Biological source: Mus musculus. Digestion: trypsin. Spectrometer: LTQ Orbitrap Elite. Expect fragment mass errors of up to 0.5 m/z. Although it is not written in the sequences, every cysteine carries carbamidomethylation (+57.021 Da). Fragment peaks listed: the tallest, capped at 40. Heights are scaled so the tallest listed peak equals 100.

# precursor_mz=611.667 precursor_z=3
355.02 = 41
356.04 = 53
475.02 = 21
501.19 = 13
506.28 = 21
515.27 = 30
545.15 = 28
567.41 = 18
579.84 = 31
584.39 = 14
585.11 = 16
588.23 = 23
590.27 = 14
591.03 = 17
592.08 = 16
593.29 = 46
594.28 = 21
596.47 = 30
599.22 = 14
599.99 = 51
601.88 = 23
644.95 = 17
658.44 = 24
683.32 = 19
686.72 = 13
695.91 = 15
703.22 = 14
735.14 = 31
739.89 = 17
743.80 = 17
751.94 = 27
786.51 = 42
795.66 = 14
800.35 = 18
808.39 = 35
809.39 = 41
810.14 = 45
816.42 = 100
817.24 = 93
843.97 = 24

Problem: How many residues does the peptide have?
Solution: The peptide has 17 residues.

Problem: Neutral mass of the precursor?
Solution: 1831.979 Da, calculated as (m/z − 1.00728) × 3.

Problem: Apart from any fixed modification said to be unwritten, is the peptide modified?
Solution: Modifications to report: none.

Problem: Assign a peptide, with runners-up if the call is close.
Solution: NRAGEATFTVQLDVLAK - 0.99

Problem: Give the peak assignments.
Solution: {"786.51": "y7", "808.39": "b15²⁺", "751.94": "b14²⁺", "843.97": "b16²⁺", "658.44": "y6", "588.23": "b11²⁺", "475.02": "b9²⁺", "683.32": "b7-NH3", "567.41": "y10²⁺", "599.22": "b6"}

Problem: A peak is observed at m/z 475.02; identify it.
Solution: The m/z 475.02 peak is b9²⁺, meaning the first 9 residues (NRAGEATFT), charge 2+.

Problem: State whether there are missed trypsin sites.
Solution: Missed cleavages: 1; C-terminal to R2.

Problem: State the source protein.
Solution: Myotilin (Myot, Q9JIF9), residues 325 to 341.

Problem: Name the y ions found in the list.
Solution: y6, y7 and y10.